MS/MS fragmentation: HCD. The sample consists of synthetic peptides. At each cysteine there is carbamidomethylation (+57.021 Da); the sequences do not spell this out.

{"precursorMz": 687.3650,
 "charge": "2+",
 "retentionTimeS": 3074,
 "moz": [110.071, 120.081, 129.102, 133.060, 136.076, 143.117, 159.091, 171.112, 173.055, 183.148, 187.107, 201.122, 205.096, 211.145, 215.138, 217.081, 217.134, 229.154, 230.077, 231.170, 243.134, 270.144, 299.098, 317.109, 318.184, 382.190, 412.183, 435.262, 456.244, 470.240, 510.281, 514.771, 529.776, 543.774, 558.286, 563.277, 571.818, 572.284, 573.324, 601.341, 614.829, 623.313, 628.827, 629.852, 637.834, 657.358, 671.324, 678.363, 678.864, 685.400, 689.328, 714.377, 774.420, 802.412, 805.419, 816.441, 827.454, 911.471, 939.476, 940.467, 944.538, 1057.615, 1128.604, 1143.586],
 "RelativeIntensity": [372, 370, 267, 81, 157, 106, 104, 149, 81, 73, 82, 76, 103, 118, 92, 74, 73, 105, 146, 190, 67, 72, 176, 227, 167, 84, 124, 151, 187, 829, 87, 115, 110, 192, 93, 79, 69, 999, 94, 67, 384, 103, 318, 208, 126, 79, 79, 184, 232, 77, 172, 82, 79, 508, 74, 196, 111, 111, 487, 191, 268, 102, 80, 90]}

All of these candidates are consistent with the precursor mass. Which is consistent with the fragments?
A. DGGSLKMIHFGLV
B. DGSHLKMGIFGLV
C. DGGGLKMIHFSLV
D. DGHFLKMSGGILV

Result: A, DGGSLKMIHFGLV.

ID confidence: 0.99
Ions assigned:
  110.071 imm H
  120.081 imm F
  143.117 internal GL-CO
  171.112 internal GL
  173.055 b2
  201.122 internal SL
  205.096 internal FG
  230.077 b3
  231.170 y2
  299.098 b4-H2O
  317.109 b4
  318.184 internal FGL
  382.190 internal MIH
  412.183 b5-H2O
  435.262 y4
  470.240 b9²⁺
  543.774 b10²⁺
  558.286 b6
  563.277 b11-H2O²⁺
  572.284 b11²⁺
  601.341 y11²⁺
  628.827 b12²⁺
  629.852 y12²⁺
  671.324 b7-H2O
  678.363 parent-H2O²⁺
  678.864 parent-H2O²⁺+i
  685.400 y6
  689.328 b7
  774.420 a8
  802.412 b8
  816.441 y7
  911.471 a9
  939.476 b9
  944.538 y8
  1057.615 y9